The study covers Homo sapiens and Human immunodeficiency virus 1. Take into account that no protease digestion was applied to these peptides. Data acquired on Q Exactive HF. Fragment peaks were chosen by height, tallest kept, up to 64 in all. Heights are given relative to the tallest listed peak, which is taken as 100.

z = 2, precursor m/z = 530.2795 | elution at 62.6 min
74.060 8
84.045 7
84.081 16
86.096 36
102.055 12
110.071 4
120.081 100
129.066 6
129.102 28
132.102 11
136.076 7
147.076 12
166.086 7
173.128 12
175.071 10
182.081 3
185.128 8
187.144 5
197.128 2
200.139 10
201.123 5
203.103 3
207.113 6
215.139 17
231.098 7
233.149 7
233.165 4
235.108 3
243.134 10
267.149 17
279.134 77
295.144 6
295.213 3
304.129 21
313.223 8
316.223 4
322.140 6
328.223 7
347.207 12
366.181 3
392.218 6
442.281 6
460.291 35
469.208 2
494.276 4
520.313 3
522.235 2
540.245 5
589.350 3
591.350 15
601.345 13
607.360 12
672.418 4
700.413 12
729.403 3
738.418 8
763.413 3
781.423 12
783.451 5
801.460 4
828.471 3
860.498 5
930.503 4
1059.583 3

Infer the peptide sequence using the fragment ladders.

The precursor, m/z 530.2795 with charge state 2+, has neutral mass 1058.544 Da.

Take water plus a proton (19.018) as the start and read the y series from the C-terminus:
y1 182.081: +163.063 = Y
y2 279.134: +97.053 = P
y3 392.218: +113.084 = L/I
y4 520.313: +128.095 = K
y5 591.350: +71.037 = A
y6 738.418: +147.068 = F
How far from the last y ion to MH+? 321.13 = a gap, left open

b series, N-terminal end first, starting from the mass of a proton (1.007):
b2 175.071: +174.064 = a gap that may be A + C, or S + S (this step gives no order)
b3 322.140: +147.069 = F
b4 469.208: +147.068 = F
b5 540.245: +71.037 = A
b7 781.423: +241.178 = a gap that may be K + L/I (this step gives no order)
MH+ - H2O - last b ion: 260.12 = a gap that may be L/I + M(+15.99), or P + Y (this step gives no order)

The steps fix <gap 174.064>FFAKLPY, where a mass stands for residues that they leave open. Read L as L or I.

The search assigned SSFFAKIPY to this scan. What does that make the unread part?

- SS: calculated 174.064, observed 174.064
Its calculated mass is 1058.544 Da, and the precursor gives 1058.544.

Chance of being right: 99%
Fragment matches:
- 84.081: K-NH3 immonium
- 86.096: L/I immonium
- 120.081: F immonium
- 136.076: Y immonium
- 147.076: a2
- 175.071: b2
- 182.081: y1
- 200.139: internal-AK
- 207.113: internal-SF-CO
- 235.108: internal-SF
- 267.149: internal-FF-CO
- 279.134: y2
- 295.144: internal-FF
- 304.129: b3-H2O
- 313.223: internal-AKI
- 322.140: b3
- 347.207: internal-FAK
- 366.181: internal-FFA
- 392.218: y3
- 460.291: internal-FAKI
- 469.208: b4
- 494.276: internal-FFAK
- 520.313: y4
- 522.235: b5-H2O
- 540.245: b5
- 591.350: y5
- 738.418: y6
- 763.413: b7-H2O
- 781.423: b7